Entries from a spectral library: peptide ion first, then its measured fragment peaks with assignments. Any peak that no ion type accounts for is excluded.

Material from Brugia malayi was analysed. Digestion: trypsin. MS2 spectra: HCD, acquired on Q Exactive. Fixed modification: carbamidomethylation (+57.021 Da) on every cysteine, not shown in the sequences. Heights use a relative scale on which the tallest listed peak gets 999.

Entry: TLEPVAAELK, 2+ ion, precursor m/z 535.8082
102.055  49 = imm(E)
115.087  33 = int AA-CO
129.102  70 = y1-H2O
130.086  47 = y1-NH3
143.081  63 = int AA
143.118  82 = int VA-CO
147.113  79 = y1
171.113  31 = int VA
173.092  13 = int AE-CO
187.144  999 = a2
197.128  123 = b2-H2O
199.107  14 = int EP-CO
201.087  35 = int AE
209.092  37 = int EP-H2O
215.139  295 = b2
227.102  16 = int EP
242.149  22 = int VAA
242.186  12 = y2-H2O
243.133  24 = int LE
260.196  92 = y2
268.165  107 = int PVA
272.124  73 = int AAE
326.170  19 = b3-H2O
339.202  46 = int PVAA
344.181  45 = b3
364.221  44 = y7(2+)
371.193  11 = int VAAE
371.228  48 = y3-H2O
385.207  15 = int AAEL
389.239  35 = y3
397.207  11 = int EPVA
460.276  58 = y4
468.244  66 = int PVAAE
531.313  94 = y5
581.329  21 = int PVAAEL
630.381  34 = y6
727.433  327 = y7
838.466  41 = y8-H2O
856.476  159 = y8
Estimated confidence: 0.99

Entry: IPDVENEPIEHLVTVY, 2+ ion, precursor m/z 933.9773
102.055  54 = imm(E)
110.071  999 = imm(H)
136.075  45 = imm(Y)
173.128  193 = int VT-CO
183.112  47 = int VT-H2O
183.149  209 = a2
185.091  198 = int PD-CO
201.123  152 = int VT
211.143  156 = b2
213.086  795 = int PD
223.154  76 = int HL-CO
226.081  61 = int EN-H2O
244.092  73 = int EN
249.097  118 = int EH-H2O
251.149  118 = int HL
267.107  186 = int EH
281.148  66 = y2
312.154  263 = int PDV
326.170  182 = b3
340.185  135 = int EPI
362.180  44 = int IEH-H2O
380.191  107 = int IEH
397.243  88 = a4
425.238  72 = b4
441.196  192 = int PDVE
477.244  130 = int PIEH
554.280  57 = b5
555.239  52 = int PDVEN
590.327  81 = int PIEHL
637.304  388 = b11(2+)
684.280  136 = int PDVENE
689.395  50 = int PIEHLV
693.846  232 = b12(2+)
743.379  308 = b13(2+)
784.898  368 = b14-H2O(2+)
793.903  175 = b14(2+)
797.365  157 = b7
834.432  170 = b15-H2O(2+)
843.437  168 = b15(2+)
877.436  68 = y15(2+)
894.418  45 = b8
924.968  47 = precursor-H2O(2+)
1070.586  73 = y9
1136.544  96 = b10
1273.595  45 = b11
1485.753  78 = b13
Estimated confidence: 0.99

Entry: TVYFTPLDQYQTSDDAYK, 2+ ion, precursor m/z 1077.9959
101.071  76 = imm(Q)
120.080  270 = imm(F)
129.102  87 = y1-H2O
130.086  89 = y1-NH3
136.075  999 = imm(Y)
147.112  99 = y1
173.128  594 = a2
181.096  31 = int TP-H2O
183.148  172 = int PL-CO
199.107  29 = int TP
201.122  396 = b2
211.143  88 = int PL
231.111  46 = int FT-H2O
235.143  37 = int VY-CO
244.092  90 = int DQ
249.122  105 = int FT
263.138  29 = int VY
283.143  286 = int YF-CO
292.128  50 = int QY
310.174  84 = y2
311.137  161 = int YF
318.092  35 = int SDD
326.169  160 = int PLD
346.175  29 = b3-H2O
364.185  232 = b3
381.211  42 = y3
394.174  85 = int YFT-H2O
407.155  36 = int DQY
412.185  103 = int YFT
454.227  65 = int PLDQ
483.258  43 = a4
496.237  48 = y4
511.253  67 = b4
594.290  82 = b5-H2O
611.264  37 = y5
612.303  58 = b5
698.296  58 = y6
772.345  141 = y13(2+)
799.344  89 = y7
822.871  62 = y14(2+)
910.376  36 = y8-NH3
1068.984  36 = precursor-H2O(2+)
1090.462  57 = y9
1218.518  36 = y10
1333.542  42 = y11
1543.684  260 = y13
1644.733  51 = y14
Estimated confidence: 0.99

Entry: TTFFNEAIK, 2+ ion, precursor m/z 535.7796
102.055  38 = imm(E)
120.081  999 = imm(F)
129.102  106 = y1-H2O
130.086  771 = y1-NH3
147.112  156 = y1
175.107  348 = a2
185.092  108 = b2-H2O
201.086  33 = int EA
203.102  178 = b2
216.097  26 = int NE-CO
226.082  50 = int NE-H2O
244.092  168 = int NE
260.196  63 = y2
262.118  115 = int FN
267.148  125 = int FF-CO
295.143  44 = int FF
297.118  52 = int NEA-H2O
315.129  164 = int NEA
331.233  59 = y3
332.159  56 = b3-H2O
391.159  73 = int FNE
409.186  30 = int FFN
434.730  46 = y7(2+)
460.275  40 = y4
462.197  68 = int FNEA
526.772  30 = precursor-H2O(2+)
574.318  111 = y5
721.385  229 = y6
868.453  397 = y7
969.502  27 = y8
Estimated confidence: 0.99